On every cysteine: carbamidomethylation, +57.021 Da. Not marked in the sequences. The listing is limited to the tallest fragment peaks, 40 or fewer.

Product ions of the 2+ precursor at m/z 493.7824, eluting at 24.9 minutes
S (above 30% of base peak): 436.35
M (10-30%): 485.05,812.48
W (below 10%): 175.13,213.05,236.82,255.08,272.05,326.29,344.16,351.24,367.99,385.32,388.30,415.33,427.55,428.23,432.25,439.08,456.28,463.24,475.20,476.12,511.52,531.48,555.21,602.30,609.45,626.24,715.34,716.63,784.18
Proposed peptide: DRLAVAWR, 0.99
Modifications: none
Theoretical neutral mass: 985.5457 Da
Precursor error: +4.6 ppm
Matched intensity: 84%
Source protein: PTS system IID component (Man family) (C8U37_10883, A0A2T5IL09)
Residues: 16-23
Neutral mass: 985.550 Da
Stretches of unproven order: A4-V5
Peak assignments: y1 (175.13) | b2-NH3 (255.08) | b2 (272.05) | y3 (432.25) | y7²⁺ (436.35) | prec-H2O²⁺ (485.05) | b5 (555.21) | y5 (602.30) | b6 (626.24) | y6 (715.34) | b7 (812.48)

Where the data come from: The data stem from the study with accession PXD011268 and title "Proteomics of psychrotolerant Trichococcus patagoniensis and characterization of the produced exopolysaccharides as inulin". Taxonomy: Trichococcus patagoniensis. Sample conditions: strain: DSM 18806T; material: cells; treatment: growth at 30 °C; extract: French press lysate, in-gel tryptic digest; fraction: gel slice c. The protein sample was treated with trypsin for digestion. Instrument = LTQ Orbitrap; fragmentation = CID. Low-resolution MS/MS; allow 0.5 m/z on fragment masses.